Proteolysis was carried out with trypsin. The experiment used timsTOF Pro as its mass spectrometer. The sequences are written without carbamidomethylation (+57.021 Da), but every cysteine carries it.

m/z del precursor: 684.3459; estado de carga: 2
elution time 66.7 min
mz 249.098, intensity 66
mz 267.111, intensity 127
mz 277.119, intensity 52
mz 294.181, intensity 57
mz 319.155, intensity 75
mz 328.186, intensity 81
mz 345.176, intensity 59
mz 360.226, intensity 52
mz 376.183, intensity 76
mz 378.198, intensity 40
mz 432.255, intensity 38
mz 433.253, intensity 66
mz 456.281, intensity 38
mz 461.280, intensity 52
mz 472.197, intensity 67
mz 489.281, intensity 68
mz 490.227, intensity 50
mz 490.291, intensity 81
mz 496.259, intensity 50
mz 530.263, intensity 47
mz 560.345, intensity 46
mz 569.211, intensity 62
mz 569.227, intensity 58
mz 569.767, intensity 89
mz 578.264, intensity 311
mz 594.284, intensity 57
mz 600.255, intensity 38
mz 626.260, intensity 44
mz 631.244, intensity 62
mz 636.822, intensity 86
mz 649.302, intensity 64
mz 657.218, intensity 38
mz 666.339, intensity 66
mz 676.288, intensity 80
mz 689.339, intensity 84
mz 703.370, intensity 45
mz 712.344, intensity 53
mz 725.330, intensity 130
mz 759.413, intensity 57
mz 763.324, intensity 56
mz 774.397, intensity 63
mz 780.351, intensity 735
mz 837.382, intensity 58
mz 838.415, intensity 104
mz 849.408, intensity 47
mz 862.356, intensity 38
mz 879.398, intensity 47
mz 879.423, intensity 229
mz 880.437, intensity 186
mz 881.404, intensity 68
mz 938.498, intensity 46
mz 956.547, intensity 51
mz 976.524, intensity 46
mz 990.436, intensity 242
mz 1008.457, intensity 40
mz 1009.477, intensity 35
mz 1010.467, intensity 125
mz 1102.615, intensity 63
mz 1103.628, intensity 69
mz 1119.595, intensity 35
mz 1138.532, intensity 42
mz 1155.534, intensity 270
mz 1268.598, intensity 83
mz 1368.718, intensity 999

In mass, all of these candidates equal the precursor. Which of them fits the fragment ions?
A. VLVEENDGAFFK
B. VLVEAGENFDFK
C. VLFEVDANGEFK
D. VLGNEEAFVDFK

Choose C, VLFEVDANGEFK.

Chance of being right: 99%
Annotation: y2 (294.181), y5 (594.284), y7 (780.351), y8 (879.423), y9 (1008.457), y10 (1155.534), y10^2+ (578.264), y11 (1268.598), b3 (360.226), b6 (703.370), b7 (774.397), y7-NH3 (763.324), y9-H2O (990.436), y10-NH3^2+ (569.767), internal FEV (376.183)